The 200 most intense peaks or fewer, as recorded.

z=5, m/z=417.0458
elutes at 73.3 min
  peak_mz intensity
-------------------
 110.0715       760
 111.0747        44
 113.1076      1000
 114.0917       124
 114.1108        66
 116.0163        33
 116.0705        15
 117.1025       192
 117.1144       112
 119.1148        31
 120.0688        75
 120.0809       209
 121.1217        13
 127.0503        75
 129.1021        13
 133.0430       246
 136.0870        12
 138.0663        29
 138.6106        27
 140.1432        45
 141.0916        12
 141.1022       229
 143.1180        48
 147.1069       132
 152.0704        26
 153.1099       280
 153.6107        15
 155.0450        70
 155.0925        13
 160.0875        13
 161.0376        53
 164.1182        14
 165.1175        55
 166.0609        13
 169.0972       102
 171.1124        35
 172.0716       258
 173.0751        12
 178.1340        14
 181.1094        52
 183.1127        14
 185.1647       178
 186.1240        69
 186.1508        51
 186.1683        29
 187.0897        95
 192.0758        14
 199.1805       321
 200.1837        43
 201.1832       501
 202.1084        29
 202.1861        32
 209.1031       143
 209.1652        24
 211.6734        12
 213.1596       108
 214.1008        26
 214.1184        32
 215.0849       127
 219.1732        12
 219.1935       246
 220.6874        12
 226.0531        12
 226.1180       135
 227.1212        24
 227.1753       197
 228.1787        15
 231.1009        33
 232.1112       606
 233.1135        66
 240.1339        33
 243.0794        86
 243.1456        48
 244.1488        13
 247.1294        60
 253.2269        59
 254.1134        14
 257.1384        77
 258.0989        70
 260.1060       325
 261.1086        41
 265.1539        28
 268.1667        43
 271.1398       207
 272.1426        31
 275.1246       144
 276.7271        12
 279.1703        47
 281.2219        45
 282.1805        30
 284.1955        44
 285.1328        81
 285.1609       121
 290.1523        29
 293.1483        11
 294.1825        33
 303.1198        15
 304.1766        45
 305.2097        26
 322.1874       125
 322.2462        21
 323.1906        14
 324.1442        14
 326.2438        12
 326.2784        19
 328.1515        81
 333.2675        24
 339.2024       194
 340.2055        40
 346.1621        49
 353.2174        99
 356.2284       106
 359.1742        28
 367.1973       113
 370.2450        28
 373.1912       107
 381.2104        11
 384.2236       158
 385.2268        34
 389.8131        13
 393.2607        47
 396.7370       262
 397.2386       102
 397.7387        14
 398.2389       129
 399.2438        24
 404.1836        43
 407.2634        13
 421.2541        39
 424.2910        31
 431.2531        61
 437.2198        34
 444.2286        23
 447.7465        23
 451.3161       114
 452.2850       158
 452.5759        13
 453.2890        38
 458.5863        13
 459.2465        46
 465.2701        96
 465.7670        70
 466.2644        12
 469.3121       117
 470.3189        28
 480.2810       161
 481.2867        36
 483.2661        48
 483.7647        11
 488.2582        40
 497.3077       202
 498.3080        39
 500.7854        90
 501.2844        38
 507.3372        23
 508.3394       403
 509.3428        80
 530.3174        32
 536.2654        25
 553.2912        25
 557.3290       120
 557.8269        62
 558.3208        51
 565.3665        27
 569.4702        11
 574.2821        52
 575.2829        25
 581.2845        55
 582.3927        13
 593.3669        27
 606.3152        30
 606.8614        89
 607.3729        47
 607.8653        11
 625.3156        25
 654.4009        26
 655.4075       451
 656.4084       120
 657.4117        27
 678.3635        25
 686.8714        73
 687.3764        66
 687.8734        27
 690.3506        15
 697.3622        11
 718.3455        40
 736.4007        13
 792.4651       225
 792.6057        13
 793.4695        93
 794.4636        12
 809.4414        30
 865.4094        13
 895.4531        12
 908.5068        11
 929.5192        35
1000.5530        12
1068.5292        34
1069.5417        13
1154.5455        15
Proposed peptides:
1. LLGNVLVC(+57.02)VLAHHFGK(+304.21), 0.99
Formula: C89[13C]7H157N26[15N]O22S | Monoisotopic mass: 2080.1922 Da | Precursor error: +0.2 ppm | Cleavages seen: 13 of 15 | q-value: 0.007 | Organism: Homo sapiens
Assigned peaks:
m/z 110.0715: H immonium
m/z 111.0747: H immonium M+1
m/z 113.1076: reporter ion
m/z 114.1108: reporter ion
m/z 117.1025: reporter ion
m/z 117.1144: reporter ion
m/z 119.1148: reporter ion
m/z 121.1217: reporter ion
m/z 133.0430: C(cam) immonium
m/z 199.1805: a2
m/z 200.1837: a2 M+1
m/z 209.1652: b2-H2O
m/z 227.1753: b2
m/z 228.1787: b2 M+1
m/z 271.1398: internal-GNV
m/z 272.1426: internal-GNV M+1
m/z 284.1955: b3
m/z 305.2097: cleaved tag
m/z 322.1874: internal-LAH
m/z 323.1906: internal-LAH M+1
m/z 346.1621: internal-AHH
m/z 359.1742: internal-VC(+57.02)V
m/z 370.2450: a4
m/z 373.1912: internal-LVC(+57.02)
m/z 381.2104: b4-NH3
m/z 384.2236: internal-LGNV
m/z 385.2268: internal-LGNV M+1
m/z 396.7370: y4++
m/z 397.2386: y4++ M+1
m/z 397.7387: y4++ M+2
m/z 398.2389: b4
m/z 399.2438: b4 M+1
m/z 421.2541: internal-VLAH
m/z 444.2286: internal-C(+57.02)VLA
m/z 451.3161: y1
m/z 459.2465: internal-LAHH
m/z 465.2701: y5++
m/z 469.3121: a5
m/z 470.3189: a5 M+1
m/z 480.2810: b5-NH3
m/z 481.2867: b5-NH3 M+1
m/z 497.3077: b5
m/z 498.3080: b5 M+1
m/z 500.7854: y6++
m/z 501.2844: y6++ M+1
m/z 508.3394: y2
m/z 509.3428: y2 M+1
m/z 557.3290: y7++
m/z 557.8269: y7++ M+1
m/z 593.3669: b6-NH3
m/z 606.8614: y8++
m/z 655.4075: y3
m/z 656.4084: y3 M+1
m/z 657.4117: y3 M+2
m/z 678.3635: y9-NH3++
m/z 686.8714: y9++
m/z 687.3764: y9++ M+1
m/z 687.8734: y9++ M+2
m/z 792.4651: y4
m/z 793.4695: y4 M+1
m/z 929.5192: y5
m/z 1000.5530: y6

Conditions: Species sampled: Homo sapiens. Recorded for this sample: material: uterosacral ligament connective tissue. Enzymatic digestion was performed using trypsin. Measured on Q Exactive.